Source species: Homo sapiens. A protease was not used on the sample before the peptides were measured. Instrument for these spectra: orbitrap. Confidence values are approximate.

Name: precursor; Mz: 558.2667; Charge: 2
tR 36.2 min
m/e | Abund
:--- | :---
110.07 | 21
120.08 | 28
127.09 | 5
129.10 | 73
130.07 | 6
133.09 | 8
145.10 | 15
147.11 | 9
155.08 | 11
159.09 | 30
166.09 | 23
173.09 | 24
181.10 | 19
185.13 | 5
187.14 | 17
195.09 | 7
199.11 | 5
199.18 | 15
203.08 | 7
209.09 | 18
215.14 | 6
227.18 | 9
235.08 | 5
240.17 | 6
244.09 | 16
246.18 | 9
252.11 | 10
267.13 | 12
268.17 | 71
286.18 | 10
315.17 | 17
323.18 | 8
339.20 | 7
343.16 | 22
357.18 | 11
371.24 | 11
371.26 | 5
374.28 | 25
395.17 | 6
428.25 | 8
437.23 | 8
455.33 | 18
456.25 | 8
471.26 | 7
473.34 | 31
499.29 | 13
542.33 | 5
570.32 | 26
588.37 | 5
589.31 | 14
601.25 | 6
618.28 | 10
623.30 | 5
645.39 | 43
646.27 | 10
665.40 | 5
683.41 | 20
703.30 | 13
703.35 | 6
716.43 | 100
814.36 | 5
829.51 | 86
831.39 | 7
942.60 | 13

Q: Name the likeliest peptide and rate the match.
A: EPWNHGKTF (99%)

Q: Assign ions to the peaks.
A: 110.07: immonium H | 120.08: immonium F | 159.09: immonium W | 166.09: y1 | 199.11: a2 | 209.09: b2-H2O | 267.13: y2 | 395.17: b3-H2O | 589.31: y5 | 646.27: b5-H2O | 703.30: b6-H2O | 703.35: y6 | 831.39: b7-H2O

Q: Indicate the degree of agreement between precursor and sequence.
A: With a calculated m/z of 558.2671, the error comes to -0.7 ppm.

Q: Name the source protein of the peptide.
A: Immunoglobulin heavy constant alpha 1 (IGHA1, P01876), residues 194 to 202.

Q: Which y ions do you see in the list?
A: y1, y2, y5 and y6.